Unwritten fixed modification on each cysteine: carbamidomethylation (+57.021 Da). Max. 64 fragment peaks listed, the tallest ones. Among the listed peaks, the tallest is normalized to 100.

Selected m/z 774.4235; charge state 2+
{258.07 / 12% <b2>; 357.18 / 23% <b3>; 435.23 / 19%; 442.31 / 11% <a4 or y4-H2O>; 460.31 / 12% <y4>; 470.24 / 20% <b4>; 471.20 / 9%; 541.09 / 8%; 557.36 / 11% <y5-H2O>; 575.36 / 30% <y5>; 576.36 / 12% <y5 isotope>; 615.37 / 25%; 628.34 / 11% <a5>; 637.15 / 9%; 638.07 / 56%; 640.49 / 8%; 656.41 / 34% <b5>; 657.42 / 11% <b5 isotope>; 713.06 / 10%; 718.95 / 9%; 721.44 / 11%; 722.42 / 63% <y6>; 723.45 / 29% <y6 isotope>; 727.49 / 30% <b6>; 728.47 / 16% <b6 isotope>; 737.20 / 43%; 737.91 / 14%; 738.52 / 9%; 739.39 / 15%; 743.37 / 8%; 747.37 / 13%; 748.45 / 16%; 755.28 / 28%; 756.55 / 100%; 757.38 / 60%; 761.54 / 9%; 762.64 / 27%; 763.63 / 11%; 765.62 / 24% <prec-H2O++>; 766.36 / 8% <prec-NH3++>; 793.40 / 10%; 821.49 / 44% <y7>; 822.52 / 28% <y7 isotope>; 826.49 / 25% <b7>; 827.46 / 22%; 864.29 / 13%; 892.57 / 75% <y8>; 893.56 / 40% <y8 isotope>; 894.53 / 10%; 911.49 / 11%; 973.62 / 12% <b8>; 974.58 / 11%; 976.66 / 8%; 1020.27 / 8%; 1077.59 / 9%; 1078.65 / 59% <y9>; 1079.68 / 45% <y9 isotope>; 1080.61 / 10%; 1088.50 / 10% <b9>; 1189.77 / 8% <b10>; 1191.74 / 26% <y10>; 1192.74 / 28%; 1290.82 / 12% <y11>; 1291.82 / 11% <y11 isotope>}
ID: WAVLWAVFDTALR - 0.99
Formula: C76H110N18O17
Precursor mass error: +1.8 ppm
Matched intensity: 53%
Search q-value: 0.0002
Order not shown by the fragments: W1-A2, A11-R13

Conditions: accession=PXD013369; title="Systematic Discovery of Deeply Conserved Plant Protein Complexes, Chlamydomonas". Material from Chlamydomonas reinhardtii was analysed. Recorded for this sample: run type: fraction series; strain: UTEX 2337 (cell wall-less); material: whole cells; extract: nuclear extract (CelLytic PN kit); method: size exclusion fractionation (BioSep-SEC-s4000), Orbitrap Fusion; fraction: 27. For digestion, trypsin was used. Fragment m/z values are accurate only to about 0.5.